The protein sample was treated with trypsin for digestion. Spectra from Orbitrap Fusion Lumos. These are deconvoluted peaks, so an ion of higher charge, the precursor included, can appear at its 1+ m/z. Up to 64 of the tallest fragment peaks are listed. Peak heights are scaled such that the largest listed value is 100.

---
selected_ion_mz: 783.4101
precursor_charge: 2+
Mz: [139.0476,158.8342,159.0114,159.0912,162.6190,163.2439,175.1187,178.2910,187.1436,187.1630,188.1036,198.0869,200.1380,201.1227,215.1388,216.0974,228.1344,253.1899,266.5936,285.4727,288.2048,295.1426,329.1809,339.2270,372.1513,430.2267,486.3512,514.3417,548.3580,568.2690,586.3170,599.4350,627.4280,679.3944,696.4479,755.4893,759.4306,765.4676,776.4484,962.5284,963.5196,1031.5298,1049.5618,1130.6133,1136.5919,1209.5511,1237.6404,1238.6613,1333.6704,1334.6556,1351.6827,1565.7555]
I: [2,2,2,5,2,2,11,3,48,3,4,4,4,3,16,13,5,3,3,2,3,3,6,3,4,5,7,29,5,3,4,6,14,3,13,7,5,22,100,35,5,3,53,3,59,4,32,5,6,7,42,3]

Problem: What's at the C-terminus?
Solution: R, that is, arginine.

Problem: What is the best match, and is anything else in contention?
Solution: TLNTSSWPMFLLR
Reliability: 99%
Also possible: none

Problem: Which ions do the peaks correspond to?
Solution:
175.12  y1
288.20  y2
548.36  y4
679.39  y5
776.45  y6
962.53  y7
1049.56  y8
1136.59  y9
1237.64  y10
1351.68  y11
215.14  b2
329.18  b3
430.23  b4
1333.67  y11-18
1334.66  y11-17
187.14  a2
188.10  NT-28 internal
198.09  NT-18 internal
200.14  LN-28 internal
216.10  NT internal
228.13  LN internal
159.09  immonium W

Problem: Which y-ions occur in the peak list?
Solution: y1, y2, y4, y5, y6, y7, y8, y9, y10 and y11.

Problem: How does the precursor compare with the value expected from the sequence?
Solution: The deviation from the calculated m/z of 783.4109 is -1.0 ppm.

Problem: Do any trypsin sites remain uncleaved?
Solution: There are none.